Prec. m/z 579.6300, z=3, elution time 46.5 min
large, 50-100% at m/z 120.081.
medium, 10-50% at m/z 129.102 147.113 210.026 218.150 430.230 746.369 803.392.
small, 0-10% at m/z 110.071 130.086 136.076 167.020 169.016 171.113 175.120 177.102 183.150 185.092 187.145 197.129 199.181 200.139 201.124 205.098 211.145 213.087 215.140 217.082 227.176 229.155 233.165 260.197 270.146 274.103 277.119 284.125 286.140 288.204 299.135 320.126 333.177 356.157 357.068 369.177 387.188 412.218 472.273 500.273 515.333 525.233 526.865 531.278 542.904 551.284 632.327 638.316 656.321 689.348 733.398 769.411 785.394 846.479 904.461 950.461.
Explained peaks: 120.081 = immonium F | 129.102 = y1-H2O | 130.086 = y1-NH3 | 147.113 = y1 | 171.113 = b2 | 177.102 = internal-FG-CO | 185.092 = internal-PD-CO | 187.145 = internal-TI-CO | 197.129 = internal-TI-H2O | 200.139 = y2-H2O | 201.124 = y2-NH3 | 205.098 = internal-FG | 213.087 = internal-PD | 215.140 = internal-TI | 217.082 = internal-N[+0.9840]T | 218.150 = y2 | 274.103 = internal-GN[+0.9840]T | 284.125 = internal-PDA | 286.140 = b3 | 333.177 = y3 | 369.177 = b4-H2O | 387.188 = b4 | 412.218 = y4-H2O | 430.230 = y4 | 500.273 = b5 | 531.278 = y5 | 632.327 = y6 | 656.321 = b7-H2O | 689.348 = y7 | 746.369 = y8 | 769.411 = b8-H2O | 803.392 = y9 | 950.461 = y10
Best hit: LGN[+0.9840]TISSLFGGGTTPDAK
Match probability: 0.99
Chemical formula: C75H121N19O28
Calculated mass: 1735.8628 Da
Matched intensity: 70%
Bond coverage: 14 of 17
Protein: Hypoxia up-regulated protein 1 (HYOU1, Q9Y4L1)
Residues: 577-594
Protein's organism: Homo sapiens
Order taken from the database: L1-G2, S6-L8

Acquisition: Material from Homo sapiens was analysed. Sample details: material: ejaculated spermatozoa. Protease used: trypsin. Fragmentation used: HCD.